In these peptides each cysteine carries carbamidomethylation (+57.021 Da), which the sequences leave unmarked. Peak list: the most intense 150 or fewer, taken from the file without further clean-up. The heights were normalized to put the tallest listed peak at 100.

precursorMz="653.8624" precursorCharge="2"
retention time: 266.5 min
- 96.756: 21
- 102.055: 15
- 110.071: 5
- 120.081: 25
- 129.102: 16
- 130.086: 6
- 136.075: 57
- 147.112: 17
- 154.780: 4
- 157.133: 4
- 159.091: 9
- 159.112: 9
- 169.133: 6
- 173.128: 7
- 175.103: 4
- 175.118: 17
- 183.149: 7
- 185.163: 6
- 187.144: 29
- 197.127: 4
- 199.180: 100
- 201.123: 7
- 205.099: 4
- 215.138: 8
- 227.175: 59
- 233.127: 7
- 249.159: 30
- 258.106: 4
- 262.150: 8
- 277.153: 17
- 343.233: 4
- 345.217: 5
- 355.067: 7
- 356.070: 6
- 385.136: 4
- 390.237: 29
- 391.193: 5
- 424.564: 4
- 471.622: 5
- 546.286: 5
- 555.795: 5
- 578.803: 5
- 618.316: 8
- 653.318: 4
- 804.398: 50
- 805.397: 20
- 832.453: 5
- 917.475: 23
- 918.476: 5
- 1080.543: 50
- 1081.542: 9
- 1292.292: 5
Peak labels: 102.055 = imm. E, 136.075 = imm. Y, 159.091 = imm. W, 175.118 = y1, 199.180 = a2, 227.175 = b2, 249.159 = internal-IY-CO, 262.150 = y2, 277.153 = internal-IY, 390.237 = b3, 391.193 = y3, 618.316 = y5, 804.398 = y6, 805.397 = y6 isotope, 917.475 = y7, 918.476 = y7 isotope, 1080.543 = y8, 1081.542 = y8 isotope
Assignment: IIYLWNLESR, probability 99%
Modified residues: none
Formula: C62H95N15O16
Monoisotopic mass: 1305.7081 Da
Precursor error: +1.6 ppm
Explained intensity: 66%
From protein: Uncharacterized protein (TRIADDRAFT_63428, B3SAR2)
Precursor neutral mass: 1305.710 Da
Residues the ladder does not order: N6-L7

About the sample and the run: The sample originates from Trichoplax sp. H2. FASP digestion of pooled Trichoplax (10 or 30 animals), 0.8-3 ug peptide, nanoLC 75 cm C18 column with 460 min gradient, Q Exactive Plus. The sample: material: whole animals. Digestion protease: trypsin. Fragmented by HCD.